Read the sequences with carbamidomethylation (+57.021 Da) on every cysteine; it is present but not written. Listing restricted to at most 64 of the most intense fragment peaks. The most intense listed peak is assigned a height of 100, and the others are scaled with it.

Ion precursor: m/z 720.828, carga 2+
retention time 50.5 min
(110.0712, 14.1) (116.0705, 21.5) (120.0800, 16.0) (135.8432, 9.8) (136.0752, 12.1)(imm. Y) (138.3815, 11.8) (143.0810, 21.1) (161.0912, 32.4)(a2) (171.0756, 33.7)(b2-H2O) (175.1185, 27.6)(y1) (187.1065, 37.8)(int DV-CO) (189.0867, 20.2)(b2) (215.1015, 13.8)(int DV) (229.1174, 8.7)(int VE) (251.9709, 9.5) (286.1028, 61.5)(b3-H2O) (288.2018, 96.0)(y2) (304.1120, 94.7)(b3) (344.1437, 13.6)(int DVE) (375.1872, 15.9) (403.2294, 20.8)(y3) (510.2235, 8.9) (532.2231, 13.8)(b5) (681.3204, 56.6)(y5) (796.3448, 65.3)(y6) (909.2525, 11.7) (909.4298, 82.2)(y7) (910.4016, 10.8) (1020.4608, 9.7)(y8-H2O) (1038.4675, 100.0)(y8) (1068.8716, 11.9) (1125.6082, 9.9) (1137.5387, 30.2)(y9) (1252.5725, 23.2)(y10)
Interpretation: STDVEIDYDDIR, 99%
Calculated monoisotopic mass: 1439.6416 Da | Intensity explained: 83% | Backbone bonds with an ion: 9 of 11 | Protein: Nephrocystin 3-like N-terminal domain-containing protein (ASPBRDRAFT_211648, A0A1L9U3L0) | Protein positions: 1423-1434

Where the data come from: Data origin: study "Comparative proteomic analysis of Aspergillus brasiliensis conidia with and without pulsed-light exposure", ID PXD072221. organism=Aspergillus brasiliensis CBS 101740. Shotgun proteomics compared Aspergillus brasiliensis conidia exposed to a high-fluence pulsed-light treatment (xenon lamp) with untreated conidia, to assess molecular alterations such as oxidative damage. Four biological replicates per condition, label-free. Sample details: strain: CBS 101740; material: conidia; treatment: pulsed light; dose: 1.24 J/cm2. The sample was digested using trypsin. The data come from Q Exactive HF.